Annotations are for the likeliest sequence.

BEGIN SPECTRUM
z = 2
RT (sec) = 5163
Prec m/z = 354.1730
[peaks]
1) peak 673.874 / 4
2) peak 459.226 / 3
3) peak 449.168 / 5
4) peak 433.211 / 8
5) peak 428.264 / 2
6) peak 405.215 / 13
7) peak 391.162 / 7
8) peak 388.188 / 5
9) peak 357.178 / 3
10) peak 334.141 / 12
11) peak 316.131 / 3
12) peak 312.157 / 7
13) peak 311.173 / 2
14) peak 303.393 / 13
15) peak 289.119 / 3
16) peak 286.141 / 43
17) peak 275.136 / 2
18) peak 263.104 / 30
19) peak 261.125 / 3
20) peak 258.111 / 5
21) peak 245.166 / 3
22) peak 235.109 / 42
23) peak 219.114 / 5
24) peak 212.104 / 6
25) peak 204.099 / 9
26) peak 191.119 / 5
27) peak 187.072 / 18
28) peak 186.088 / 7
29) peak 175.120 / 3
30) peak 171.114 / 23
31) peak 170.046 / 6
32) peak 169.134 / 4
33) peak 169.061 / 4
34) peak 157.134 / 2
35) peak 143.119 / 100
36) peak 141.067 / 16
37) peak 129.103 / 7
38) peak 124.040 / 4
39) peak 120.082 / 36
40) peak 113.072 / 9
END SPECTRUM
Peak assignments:
- y2, 204.099
- y3, 275.136
- b2, 171.114
- b3, 286.141
- b4, 433.211
- y2-H2O, 186.088
- y2-NH3, 187.072
- y3-NH3, 258.111
- a2, 143.119
- a4, 405.215
- internal FA-CO, 191.119
- internal FA, 219.114
- internal DF-CO, 235.109
- internal DF, 263.104
- internal DFA, 334.141
- immonium F, 120.082
Possible identities: {"GIDFANA": 0.80}
Observed mass: 706.331 Da

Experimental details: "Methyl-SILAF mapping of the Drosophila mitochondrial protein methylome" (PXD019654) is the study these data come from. This one is from Drosophila melanogaster. Proteins were digested with trypsin. Fragmentation type: HCD.